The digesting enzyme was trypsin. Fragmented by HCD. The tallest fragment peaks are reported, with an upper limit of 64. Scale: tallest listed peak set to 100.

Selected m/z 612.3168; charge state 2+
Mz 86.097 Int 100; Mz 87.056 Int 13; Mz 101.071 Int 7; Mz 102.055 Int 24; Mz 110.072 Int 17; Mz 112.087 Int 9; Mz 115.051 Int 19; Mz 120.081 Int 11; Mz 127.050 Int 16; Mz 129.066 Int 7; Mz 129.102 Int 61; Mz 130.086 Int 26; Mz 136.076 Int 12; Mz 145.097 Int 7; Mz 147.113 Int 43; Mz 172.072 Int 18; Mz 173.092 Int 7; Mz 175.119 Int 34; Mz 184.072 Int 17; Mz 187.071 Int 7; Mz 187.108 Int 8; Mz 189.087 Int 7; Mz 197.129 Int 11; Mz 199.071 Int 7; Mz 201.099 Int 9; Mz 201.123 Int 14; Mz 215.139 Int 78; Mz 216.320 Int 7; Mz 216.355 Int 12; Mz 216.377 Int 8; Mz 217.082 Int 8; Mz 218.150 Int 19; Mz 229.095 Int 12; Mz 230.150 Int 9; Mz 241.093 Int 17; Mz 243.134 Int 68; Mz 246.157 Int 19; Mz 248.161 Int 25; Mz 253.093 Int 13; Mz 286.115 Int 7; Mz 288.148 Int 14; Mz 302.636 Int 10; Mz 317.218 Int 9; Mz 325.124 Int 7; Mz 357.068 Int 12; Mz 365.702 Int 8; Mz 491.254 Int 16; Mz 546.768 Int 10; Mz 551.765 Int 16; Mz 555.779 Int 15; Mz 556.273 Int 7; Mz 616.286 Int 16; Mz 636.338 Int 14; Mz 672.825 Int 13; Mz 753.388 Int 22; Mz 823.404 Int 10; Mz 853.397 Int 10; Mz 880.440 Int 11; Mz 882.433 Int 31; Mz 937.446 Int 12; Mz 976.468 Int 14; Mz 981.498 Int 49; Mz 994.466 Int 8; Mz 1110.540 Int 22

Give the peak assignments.
imm(L/I) 86.097
a2 215.139
b2 243.134
y1-18 129.102
y8 981.498
y1 147.113
y7 882.433
y1-17 130.086
y2 248.161
imm(E) 102.055
y6 753.388
y9 1110.540
y8(2+) 491.254
y9(2+) 555.779
b8 976.468
imm(Y) 136.076
y9-18(2+) 546.768
imm(R-17) 112.087
y2-18 230.150
internal-GE 187.071

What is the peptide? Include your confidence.
IEVEYRGETK [high, 99%]

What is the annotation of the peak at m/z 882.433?
mz=882.433; ion=y7; description=the last 7 residues (EYRGETK), charge 1+

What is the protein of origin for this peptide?
Heat shock 70 kDa protein 4 (EmuJ_001085100, A0A068YLP5), residues 103 to 112; it is shared, with other genes numbering 1.

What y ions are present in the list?
y1, y2, y6, y7, y8 and y9.